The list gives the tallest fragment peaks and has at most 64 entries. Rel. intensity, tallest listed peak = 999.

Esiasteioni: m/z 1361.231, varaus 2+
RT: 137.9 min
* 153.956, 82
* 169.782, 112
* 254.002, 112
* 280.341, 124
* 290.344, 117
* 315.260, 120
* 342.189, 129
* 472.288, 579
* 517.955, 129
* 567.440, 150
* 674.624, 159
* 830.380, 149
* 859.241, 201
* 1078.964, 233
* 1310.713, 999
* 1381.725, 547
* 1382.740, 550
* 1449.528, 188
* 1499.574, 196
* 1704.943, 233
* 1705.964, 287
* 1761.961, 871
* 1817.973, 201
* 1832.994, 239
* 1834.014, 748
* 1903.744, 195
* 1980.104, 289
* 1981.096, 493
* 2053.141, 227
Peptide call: GGNSELLAFAGPLLAPEAGTGVNIPLSR, probable
Modified residues: none | Cleavages seen: 6 of 27 | Protein: Uncharacterized protein (B9G79_01135, A0A1Z3N466) | Residues: 368-395 | Order not fixed by the main ion series: G1-F9, P12-L14, P16-I24, P25-R28
Ion assignments: y(4) 472.288, y(13) 1310.713, y(14) 1381.725, y(14) 13C 1382.740, y(17) 1704.943, y(18) 1761.961, y(19) 1832.994

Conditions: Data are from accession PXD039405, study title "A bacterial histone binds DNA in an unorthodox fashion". Sample conditions: organism: Bdellovibrio bacteriovorus; material: cells; extract: whole cell extract; method: Q Exactive, HCD, 120 min gradient. Cleaved with trypsin. The fragmentation method was HCD.